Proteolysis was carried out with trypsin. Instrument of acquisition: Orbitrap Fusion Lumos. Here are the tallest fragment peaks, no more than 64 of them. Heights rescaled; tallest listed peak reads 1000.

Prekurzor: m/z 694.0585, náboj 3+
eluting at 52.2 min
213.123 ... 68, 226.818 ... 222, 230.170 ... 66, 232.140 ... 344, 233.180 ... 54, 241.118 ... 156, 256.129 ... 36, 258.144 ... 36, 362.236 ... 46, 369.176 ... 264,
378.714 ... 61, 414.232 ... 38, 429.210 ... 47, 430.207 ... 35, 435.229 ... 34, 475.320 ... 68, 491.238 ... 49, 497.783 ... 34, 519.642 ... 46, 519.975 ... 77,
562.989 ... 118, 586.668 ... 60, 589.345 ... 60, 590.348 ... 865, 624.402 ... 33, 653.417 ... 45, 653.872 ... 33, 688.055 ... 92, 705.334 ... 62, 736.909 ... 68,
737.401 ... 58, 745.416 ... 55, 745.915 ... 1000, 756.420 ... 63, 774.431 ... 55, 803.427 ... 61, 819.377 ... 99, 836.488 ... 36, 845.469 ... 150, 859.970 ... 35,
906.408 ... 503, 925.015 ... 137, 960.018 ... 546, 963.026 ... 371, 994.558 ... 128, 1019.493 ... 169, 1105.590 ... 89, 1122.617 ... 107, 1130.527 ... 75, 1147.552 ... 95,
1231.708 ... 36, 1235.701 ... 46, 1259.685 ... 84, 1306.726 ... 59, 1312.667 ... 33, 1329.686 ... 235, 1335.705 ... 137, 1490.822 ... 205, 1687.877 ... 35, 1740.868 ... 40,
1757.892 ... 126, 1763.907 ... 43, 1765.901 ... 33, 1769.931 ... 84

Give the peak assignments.
745.915 = y12++ | 590.348 = b3 | 232.140 = y2 | 1490.822 = y12 | 845.469 = b6 | 925.015 = b13++ | 994.558 = y7 | 1122.617 = y8 | 688.055 = precursor-H2O+++ | 1105.590 = y8-NH3 | 736.909 = y12-H2O++ | 475.320 = b2 | 756.420 = b5-H2O | 803.427 = y13++ | 1306.726 = y10 | 737.401 = y12-NH3++ | 774.431 = b5 | 1235.701 = y9 | 362.236 = b1 | 256.129 = int PSA | 836.488 = y5 | 859.970 = y14++ | 497.783 = y7++ | 653.872 = y10++

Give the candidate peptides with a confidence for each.
(tmtpro)-GLDPSAIQGTGK(tmtpro)DGR
Confidence: very strong

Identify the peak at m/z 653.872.
The identity of the m/z 653.872 peak is y10++: the last 10 residues (AIQGTGKDGR), charge 2+.

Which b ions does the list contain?
b1, b2, b3, b5, b6 and b13.